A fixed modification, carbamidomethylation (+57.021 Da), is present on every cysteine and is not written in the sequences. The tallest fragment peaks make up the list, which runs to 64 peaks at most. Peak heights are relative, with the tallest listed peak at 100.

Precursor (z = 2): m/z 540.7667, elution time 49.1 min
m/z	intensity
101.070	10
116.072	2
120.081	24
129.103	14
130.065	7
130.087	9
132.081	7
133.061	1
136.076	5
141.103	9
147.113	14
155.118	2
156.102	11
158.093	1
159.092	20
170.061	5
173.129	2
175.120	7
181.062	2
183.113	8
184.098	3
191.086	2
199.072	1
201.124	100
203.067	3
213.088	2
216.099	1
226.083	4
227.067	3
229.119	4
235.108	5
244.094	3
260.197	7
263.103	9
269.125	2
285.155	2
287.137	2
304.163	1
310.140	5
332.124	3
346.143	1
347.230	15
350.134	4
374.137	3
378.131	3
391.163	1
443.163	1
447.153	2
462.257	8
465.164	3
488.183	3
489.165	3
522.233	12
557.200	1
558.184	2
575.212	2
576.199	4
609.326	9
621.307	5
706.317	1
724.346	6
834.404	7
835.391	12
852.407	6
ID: DIQDFDSLK
ID confidence: 0.50
Next best: DIQDFDSIK (0.50)
Mass alone cannot separate the I and L versions.
Precursor neutral mass: 1079.519 Da
Annotated peaks for the first candidate: [(101.070, "imm Q"), (120.081, "imm F"), (129.103, "y1-H2O"), (130.087, "y1-NH3"), (147.113, "y1"), (201.124, "a2"), (203.067, "internal DS"), (216.099, "internal QD-CO"), (229.119, "b2"), (235.108, "internal DF-CO"), (244.094, "internal QD"), (260.197, "y2"), (263.103, "internal DF"), (332.124, "internal FDS-H2O"), (347.230, "y3"), (350.134, "internal FDS"), (378.131, "internal DFD"), (391.163, "internal QDF"), (462.257, "y4"), (465.164, "internal DFDS"), (609.326, "y5"), (724.346, "y6"), (834.404, "y7-H2O"), (835.391, "y7-NH3"), (852.407, "y7")]

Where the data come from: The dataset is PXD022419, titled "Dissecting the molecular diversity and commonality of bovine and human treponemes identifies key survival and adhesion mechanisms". Experimental condition: material: cell pellet. Cleavage enzyme: trypsin. Tandem mass spectra were obtained on Q Exactive.